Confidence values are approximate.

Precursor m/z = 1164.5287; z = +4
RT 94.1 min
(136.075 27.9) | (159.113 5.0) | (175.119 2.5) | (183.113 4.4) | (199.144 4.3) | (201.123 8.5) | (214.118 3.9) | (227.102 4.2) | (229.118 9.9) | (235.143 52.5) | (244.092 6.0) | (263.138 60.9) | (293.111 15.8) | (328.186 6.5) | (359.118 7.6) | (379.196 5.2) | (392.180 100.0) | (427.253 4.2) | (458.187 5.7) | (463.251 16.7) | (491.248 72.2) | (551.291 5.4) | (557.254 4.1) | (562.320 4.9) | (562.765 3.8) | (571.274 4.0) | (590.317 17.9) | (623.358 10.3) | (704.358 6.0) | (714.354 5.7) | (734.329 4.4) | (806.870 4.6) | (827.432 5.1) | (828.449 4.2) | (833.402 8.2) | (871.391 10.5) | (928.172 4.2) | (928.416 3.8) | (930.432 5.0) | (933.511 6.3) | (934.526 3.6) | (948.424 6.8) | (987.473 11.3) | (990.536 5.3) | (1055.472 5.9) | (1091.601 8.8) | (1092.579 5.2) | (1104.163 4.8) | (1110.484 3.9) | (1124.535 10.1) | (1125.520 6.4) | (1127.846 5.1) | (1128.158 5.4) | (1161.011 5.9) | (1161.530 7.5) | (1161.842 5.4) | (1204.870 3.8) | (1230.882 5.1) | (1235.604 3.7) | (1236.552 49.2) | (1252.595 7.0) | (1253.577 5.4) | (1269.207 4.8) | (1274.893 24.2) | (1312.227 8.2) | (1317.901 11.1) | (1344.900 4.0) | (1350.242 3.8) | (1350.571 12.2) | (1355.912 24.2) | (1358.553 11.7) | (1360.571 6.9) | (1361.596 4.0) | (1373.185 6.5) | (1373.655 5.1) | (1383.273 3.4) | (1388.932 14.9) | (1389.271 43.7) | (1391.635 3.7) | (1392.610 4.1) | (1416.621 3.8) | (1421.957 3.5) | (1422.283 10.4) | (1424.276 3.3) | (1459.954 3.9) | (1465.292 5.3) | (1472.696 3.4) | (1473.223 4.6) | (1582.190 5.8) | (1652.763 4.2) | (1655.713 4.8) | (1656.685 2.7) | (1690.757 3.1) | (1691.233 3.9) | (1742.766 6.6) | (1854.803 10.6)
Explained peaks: 175.119 y1; 551.291 y4; 714.354 y5; 827.432 y6; 987.473 y7; 1124.535 y8; 562.765 y8 2+; 1252.595 y9; 806.870 y12 2+; 871.391 y13 2+; 1690.757 y27 2+; 1236.552 y30 3+; 1274.893 y31 3+; 1317.901 y32 3+; 1355.912 y33 3+; 1388.932 y34 3+; 1421.957 y35 3+; 263.138 b2; 392.180 b3; 491.248 b4; 590.317 b5; 704.358 b6; 833.402 b7; 948.424 b8; 1161.011 b20-NH3 2+; 1391.635 b24-NH3 2+; 235.143 a2; 463.251 a4; 562.320 a5; 183.113 internal SI-H2O; 199.144 internal VV; 201.123 internal SI; 214.118 internal VN; 227.102 internal PE; 229.118 internal EV; 244.092 internal NE; 293.111 internal YE; 328.186 internal EVV; 359.118 internal NED; 458.187 internal VNED; 136.075 Imm-Y; 1389.271 y34 3+ 13C; 1422.283 y35 3+ 13C
Call: VYEVVNEDPETAFC(cam)TLANREVFNTDEC(cam)SIQHC(cam)LYQFTR
Est. probability: 90%
Runners-up: none close
Mods: carbamidomethylation on C14, carbamidomethylation on C27 and carbamidomethylation on C32; Molecular formula: C201H300N54O68S3; Error: +0.4 ppm; Protein match: Ubiquitin carboxyl-terminal hydrolase 16 (USP16, Q9Y5T5); Residues: 605-642; Species: Homo sapiens; Precursor neutral mass: 4654.086 Da; Stretches of unproven order: V1-Y2, P9-T11, A12-D25, C27-I29, Q35-T37

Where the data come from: Sample origin: Homo sapiens. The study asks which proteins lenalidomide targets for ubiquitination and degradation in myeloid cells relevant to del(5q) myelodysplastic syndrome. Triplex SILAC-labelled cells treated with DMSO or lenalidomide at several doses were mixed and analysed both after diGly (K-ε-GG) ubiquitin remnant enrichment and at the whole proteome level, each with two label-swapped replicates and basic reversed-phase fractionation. Sample conditions: extract: whole proteome; method: triplex SILAC (light/medium/heavy), basic reversed-phase fractionation, Q Exactive; silac mix: light lenalidomide 1 uM, medium lenalidomide 10 uM, heavy DMSO; fraction: 15. The sample was digested using trypsin. Peptides were fragmented with HCD.